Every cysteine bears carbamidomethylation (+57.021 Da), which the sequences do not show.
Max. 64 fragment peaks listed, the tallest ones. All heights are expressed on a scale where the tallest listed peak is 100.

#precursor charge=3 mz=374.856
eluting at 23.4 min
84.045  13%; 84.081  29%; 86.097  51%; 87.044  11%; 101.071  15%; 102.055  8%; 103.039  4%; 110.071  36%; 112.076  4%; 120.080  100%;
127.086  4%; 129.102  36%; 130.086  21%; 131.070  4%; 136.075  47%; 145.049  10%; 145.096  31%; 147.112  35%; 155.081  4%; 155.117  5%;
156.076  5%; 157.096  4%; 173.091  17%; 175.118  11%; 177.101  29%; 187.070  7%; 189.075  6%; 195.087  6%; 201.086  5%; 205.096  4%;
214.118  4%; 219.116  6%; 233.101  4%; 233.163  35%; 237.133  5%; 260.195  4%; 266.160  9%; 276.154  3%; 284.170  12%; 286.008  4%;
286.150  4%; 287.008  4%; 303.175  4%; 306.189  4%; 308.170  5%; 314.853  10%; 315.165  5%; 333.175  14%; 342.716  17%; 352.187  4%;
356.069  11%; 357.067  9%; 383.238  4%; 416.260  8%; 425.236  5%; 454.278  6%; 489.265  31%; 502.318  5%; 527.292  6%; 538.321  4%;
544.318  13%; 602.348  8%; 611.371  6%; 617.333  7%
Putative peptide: TAEGFYAVHK
Reliability: 99%
PTMs: none | Theoretical neutral mass: 1121.5506 Da | Cleavages seen: 6 of 9 | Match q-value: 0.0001 | Protein match: Nucleoside diphosphate kinase (ndk, A0A0K2GCA5) | Location: 45-54 | Organism: Nitrospira moscoviensis
Explained peaks: 84.045 [Imm-E-H2O], 84.081 [Imm-K-NH3], 102.055 [Imm-E], 110.071 [Imm-H], 120.080 [Imm-F], 129.102 [y1-H2O], 130.086 [y1-NH3], 136.075 [Imm-Y], 145.096 [a2], 147.112 [y1], 155.081 [b2-H2O], 173.091 [b2], 266.160 [y2-H2O], 284.170 [y2], 308.170 [AVH internal], 383.238 [y3], 454.278 [y4], 617.333 [y5]

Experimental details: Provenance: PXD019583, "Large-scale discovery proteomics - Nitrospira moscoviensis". Sample origin: Nitrospira moscoviensis. The sample: run type: fraction series; strain: M-1; genome: NZ_CP011801.1; material: cells; medium: NOB mineral salts medium with nitrite; setting: membrane bioreactor, steady state; extract: soluble protein fraction, high pH reversed-phase fractionated; fraction: high pH fraction 4. Digestion of the proteins employed trypsin. The instrument used was Q Exactive.